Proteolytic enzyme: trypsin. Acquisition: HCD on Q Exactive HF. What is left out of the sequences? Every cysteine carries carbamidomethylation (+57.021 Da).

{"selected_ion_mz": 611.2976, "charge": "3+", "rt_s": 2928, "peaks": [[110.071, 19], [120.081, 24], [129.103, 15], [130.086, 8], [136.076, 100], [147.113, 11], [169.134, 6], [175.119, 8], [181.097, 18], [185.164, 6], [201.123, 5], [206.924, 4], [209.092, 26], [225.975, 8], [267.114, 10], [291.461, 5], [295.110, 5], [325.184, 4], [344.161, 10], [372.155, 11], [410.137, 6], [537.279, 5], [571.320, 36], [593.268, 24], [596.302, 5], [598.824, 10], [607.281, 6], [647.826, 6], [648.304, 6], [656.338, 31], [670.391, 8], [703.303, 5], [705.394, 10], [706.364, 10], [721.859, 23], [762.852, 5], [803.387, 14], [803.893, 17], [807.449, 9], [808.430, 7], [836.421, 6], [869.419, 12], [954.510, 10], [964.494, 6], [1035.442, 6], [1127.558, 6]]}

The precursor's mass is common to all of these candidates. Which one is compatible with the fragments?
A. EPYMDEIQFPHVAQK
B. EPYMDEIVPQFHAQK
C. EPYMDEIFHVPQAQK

C, that is, EPYMDEIFHVPQAQK.

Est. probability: 0.99
Annotated peaks: y1 (147.113) | y5 (571.320) | y6 (670.391) | y7 (807.449) | y8 (954.510) | y10++ (598.824) | y11++ (656.338) | y12++ (721.859) | y13++ (803.387) | y1-H2O (129.103) | y1-NH3 (130.086) | y11-NH3++ (647.826) | b2-H2O (209.092) | b3-H2O (372.155) | YM-CO internal (267.114) | YM internal (295.110) | VPQ internal (325.184) | YMD internal (410.137) | imm H (110.071) | imm F (120.081) | imm Y (136.076) | y13++ iso1 (803.893)
Further peaks fit a co-eluting peptide: KYNVTVMQYIGETMR, charge 3, m/z 611.64; its peaks: y1 (175.119) | y5 (593.268) | b6 (705.394) | y7 (869.419) | b8 (964.494) | b9 (1127.558)